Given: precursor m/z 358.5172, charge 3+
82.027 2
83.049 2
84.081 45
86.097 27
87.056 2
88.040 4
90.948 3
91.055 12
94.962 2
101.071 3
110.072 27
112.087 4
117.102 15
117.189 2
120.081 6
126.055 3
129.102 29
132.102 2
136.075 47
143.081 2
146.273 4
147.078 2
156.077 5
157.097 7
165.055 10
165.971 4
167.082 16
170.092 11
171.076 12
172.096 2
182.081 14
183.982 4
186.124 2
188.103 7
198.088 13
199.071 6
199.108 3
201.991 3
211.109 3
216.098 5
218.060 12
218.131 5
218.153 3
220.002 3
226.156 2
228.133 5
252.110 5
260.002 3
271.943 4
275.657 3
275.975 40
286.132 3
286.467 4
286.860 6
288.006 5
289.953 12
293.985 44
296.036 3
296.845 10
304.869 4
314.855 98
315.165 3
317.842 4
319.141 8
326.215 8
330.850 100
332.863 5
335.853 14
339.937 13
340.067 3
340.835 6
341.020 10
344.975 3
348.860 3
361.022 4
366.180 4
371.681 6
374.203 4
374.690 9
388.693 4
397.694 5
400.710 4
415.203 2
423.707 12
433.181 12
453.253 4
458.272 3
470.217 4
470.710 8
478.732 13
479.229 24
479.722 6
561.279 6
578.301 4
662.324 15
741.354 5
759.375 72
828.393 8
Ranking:
1. VQSPTKNHY (firm)
Modified residues: none | Bond coverage: 7 of 8 | Source protein: WD repeat-containing protein 17 (WDR17, Q8IZU2) | Residues: 331-339 | Observed mass: 1072.530 Da | Order not fixed by the main ion series: V1-Q2
Matched peaks: imm(K-NH3) 84.081, imm(N) 87.056, imm(Q) 101.071, imm(H) 110.072, imm(Y) 136.075, y1 182.081, b2-NH3 211.109, b2 228.133, b3 315.165, y2 319.141, y6-NH3++ 371.681, y7++ 423.707, y3 433.181, y8-H2O++ 478.732, y4 561.279, internal PTKNH 578.301, y5 662.324, y6 759.375, y7-H2O 828.393

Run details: The sample is from Homo sapiens. Sample conditions: extract: MHC class I immunoprecipitated peptides. No digest: the peptides were measured without adding a protease. The experiment used orbitrap as its mass spectrometer.